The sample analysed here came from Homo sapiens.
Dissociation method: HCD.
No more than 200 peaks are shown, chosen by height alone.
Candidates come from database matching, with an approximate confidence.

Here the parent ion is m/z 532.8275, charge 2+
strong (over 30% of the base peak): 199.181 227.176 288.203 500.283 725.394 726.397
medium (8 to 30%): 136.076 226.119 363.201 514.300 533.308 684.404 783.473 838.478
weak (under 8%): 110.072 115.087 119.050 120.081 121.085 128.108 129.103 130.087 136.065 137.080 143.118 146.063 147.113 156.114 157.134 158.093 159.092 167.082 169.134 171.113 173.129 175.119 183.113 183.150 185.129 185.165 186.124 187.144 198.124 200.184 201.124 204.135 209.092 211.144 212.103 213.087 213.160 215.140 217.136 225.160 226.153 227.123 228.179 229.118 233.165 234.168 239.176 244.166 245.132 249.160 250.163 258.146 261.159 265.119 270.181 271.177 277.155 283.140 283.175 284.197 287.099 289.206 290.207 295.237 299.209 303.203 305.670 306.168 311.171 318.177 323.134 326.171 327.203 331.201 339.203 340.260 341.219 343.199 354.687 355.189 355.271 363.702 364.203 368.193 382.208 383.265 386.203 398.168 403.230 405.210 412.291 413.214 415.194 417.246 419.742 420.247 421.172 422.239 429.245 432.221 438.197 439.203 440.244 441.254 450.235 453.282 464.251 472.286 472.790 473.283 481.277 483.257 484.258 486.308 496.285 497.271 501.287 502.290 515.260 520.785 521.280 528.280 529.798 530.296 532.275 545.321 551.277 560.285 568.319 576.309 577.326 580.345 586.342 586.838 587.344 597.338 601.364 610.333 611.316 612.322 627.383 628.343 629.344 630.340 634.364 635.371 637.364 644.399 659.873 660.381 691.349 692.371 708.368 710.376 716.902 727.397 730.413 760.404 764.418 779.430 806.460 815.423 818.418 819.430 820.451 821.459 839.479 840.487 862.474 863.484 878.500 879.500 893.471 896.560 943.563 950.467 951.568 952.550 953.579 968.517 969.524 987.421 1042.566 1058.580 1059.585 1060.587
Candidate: LLLPQPDLR
Est. probability: 99%
Precursor mass error: +1.4 ppm | Bond coverage: 8 of 8 | Protein match: Leucine-rich alpha-2-glycoprotein (LRG1, P02750) | Residues: 231-239 | Observed mass: 1063.640 Da | Order taken from the database: none
Fragment matches:
mz,ion
175.119,y_1
288.203,y_2
403.230,y_3
500.283,y_4
628.343,y_5
725.394,y_6
363.201,y_6²⁺
838.478,y_7
419.742,y_7²⁺
951.568,y_8
227.176,b_2
340.260,b_3
158.093,y_1-NH3
271.177,y_2-NH3
386.203,y_3-NH3
483.257,y_4-NH3
610.333,y_5-H2O
611.316,y_5-NH3
305.670,y_5-H2O²⁺
708.368,y_6-NH3
354.687,y_6-NH3²⁺
199.181,a_2
183.150,LP-CO internal
198.124,PQ-CO internal
201.124,DL-CO internal
211.144,LP internal
213.087,PD internal
226.119,PQ internal
229.118,DL internal
326.171,PDL internal
339.203,LPQ internal
438.197,PQPD internal
200.184,a_2 isotope
227.123,PQ internal isotope
228.179,b_2 isotope
289.206,y_2 isotope
290.207,y_2 2nd isotope
306.168,y_5-H2O²⁺ isotope
355.189,y_6-NH3²⁺ isotope
363.702,y_6²⁺ isotope
364.203,y_6²⁺ 2nd isotope
420.247,y_7²⁺ isotope
439.203,PQPD internal isotope
484.258,y_4-NH3 isotope
501.287,y_4 isotope
502.290,y_4 2nd isotope
612.322,y_5-NH3 isotope
629.344,y_5 isotope
726.397,y_6 isotope
727.397,y_6 2nd isotope
839.479,y_7 isotope
840.487,y_7 2nd isotope